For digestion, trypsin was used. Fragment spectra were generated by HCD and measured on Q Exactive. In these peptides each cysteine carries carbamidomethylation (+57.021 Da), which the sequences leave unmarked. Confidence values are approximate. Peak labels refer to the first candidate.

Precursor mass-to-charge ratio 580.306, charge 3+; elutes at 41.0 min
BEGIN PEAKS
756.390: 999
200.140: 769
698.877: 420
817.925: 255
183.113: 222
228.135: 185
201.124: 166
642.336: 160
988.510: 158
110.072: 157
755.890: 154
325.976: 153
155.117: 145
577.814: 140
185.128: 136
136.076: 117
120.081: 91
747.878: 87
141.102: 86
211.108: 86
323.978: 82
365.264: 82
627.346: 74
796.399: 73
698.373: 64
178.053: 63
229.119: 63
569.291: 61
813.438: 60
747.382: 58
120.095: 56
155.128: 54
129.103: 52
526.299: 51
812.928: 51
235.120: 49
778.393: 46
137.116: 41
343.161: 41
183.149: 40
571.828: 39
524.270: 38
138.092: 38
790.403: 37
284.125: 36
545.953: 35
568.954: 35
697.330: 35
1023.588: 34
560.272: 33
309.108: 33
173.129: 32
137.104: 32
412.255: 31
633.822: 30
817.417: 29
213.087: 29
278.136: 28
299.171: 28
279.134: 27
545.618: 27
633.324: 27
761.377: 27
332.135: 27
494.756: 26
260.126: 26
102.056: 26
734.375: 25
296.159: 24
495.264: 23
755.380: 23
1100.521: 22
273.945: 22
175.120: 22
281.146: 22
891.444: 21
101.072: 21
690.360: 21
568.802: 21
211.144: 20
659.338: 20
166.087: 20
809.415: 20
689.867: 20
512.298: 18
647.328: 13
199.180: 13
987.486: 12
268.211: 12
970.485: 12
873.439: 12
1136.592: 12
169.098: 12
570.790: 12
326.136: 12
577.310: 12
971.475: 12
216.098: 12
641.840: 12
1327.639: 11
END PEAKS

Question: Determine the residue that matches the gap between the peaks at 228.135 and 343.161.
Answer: gap=115.026; residue=aspartate (D); residue mass=115.027

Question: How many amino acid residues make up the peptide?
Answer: 14 residues in total.

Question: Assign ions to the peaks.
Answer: 185.13 y1+; 299.17 y2+; 412.26 y3+; 526.30 y4+; 627.35 y5+; 790.40 y6+; 988.51 y8+; 494.76 y8++; 577.81 y9++; 642.34 y10++; 698.88 y11++; 756.39 y12++; 812.93 y13++; 228.14 b2+; 343.16 b3+; 873.44 y7-H2O+; 971.48 y8-NH3+; 568.80 y9-H2O++; 633.32 y10-H2O++; 633.82 y10-NH3++; 689.87 y11-H2O++; 690.36 y11-NH3++; 747.38 y12-H2O++; 747.88 y12-NH3++; 211.11 b2-NH3+; 326.14 b3-NH3+; 734.38 b6-NH3+; 200.14 a2+; 201.12 internal-LD-CO; 216.10 internal-TN; 229.12 internal-LD; 296.16 internal-ER[+10.0083]; 524.27 internal-DIER[+10.0083]; 102.06 immonium E; 136.08 immonium Y

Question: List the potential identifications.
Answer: NLDIER[+10.0083]PTYTNLNR[+10.0083] [confident]

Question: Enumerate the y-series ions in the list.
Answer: y1, y2, y3, y4, y5, y6, y8, y9, y10, y11, y12 and y13.

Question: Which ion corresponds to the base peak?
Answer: m/z 756.390 is labelled y12++, which refers to the last 12 residues (DIERPTYTNLNR), charge 2+.

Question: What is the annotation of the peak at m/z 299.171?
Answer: The m/z 299.171 peak is y2+, meaning the last 2 residues (NR), charge 1+.